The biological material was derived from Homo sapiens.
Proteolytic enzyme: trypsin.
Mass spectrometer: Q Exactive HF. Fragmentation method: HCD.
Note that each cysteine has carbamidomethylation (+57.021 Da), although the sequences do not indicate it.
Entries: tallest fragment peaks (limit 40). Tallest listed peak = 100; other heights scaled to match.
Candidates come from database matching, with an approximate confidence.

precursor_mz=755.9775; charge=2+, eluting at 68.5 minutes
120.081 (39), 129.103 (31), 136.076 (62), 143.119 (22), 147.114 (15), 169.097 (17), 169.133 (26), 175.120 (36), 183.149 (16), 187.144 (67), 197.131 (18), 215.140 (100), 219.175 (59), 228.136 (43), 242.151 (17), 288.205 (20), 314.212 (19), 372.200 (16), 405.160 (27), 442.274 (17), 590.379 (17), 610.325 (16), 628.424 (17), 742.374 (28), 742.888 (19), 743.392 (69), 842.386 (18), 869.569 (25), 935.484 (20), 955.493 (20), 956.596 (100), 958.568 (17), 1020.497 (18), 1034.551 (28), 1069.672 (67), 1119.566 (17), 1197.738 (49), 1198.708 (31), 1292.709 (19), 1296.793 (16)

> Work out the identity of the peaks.
y1	175.120
y2	288.205
y5	628.424
y7	869.569
y8	956.596
y9	1069.672
y10	1197.738
y11	1296.793
b2	215.140
b3	314.212
b4	442.274
y10-18^2	590.379
b2-18	197.131
a2	187.144
int(VQ)	228.136
int(QL)	242.151

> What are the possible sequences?
1. TLVQLSLQQLVLR (99%)

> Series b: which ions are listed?
b2, b3 and b4.

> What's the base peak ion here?
Ion: b2. m/z: 215.140. Corresponds to the first 2 residues (TL), charge 1+.